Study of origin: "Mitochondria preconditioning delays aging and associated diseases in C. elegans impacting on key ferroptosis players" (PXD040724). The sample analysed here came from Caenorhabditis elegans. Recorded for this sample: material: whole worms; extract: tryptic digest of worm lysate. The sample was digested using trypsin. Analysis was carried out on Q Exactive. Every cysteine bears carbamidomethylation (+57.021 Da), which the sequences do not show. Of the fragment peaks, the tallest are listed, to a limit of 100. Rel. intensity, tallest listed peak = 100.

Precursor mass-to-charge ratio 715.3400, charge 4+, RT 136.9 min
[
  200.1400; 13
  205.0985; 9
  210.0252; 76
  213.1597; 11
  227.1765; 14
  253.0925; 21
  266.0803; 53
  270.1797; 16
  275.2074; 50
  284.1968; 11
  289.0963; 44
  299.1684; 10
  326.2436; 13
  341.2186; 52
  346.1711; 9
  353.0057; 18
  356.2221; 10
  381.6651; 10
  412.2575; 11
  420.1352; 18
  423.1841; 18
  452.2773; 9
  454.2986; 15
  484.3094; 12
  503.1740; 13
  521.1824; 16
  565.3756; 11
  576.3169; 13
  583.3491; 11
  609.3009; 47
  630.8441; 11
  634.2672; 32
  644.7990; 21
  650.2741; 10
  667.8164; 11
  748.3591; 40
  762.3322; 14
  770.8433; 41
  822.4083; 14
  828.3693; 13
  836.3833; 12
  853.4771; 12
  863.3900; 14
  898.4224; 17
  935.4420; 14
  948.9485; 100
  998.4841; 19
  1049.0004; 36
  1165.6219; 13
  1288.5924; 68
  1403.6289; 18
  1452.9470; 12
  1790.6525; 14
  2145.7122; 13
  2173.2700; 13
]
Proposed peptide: CQMTLQTVTAALHDPEQWGDWDKK (almost certain)
Modifications: only the fixed ones
Chemical formula: C124H188N34O40S2
Monoisotopic mass: 2857.3163 Da
Matched intensity: 50%
Backbone bonds with an ion: 15 of 23
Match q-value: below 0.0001
Organism: Caenorhabditis elegans
Precursor neutral mass: 2857.331 Da
Interpreted peaks: 948.9485 y16++ | 1288.5924 y10+ | 275.2074 y2+ | 289.0963 b2+ | 770.8433 y12++ | 748.3591 y6+ | 1049.0004 y18++ | 634.2672 b5+ | 253.0925 int. HD | 644.7990 y10++ | 998.4841 y17++ | 1403.6289 y11+ | 420.1352 b3+ | 898.4224 y15++ | 521.1824 b4+ | 762.3322 b6+ | 863.3900 b7+ | 576.3169 y4+ | 503.1740 b4-H2O+ | 346.1711 y5++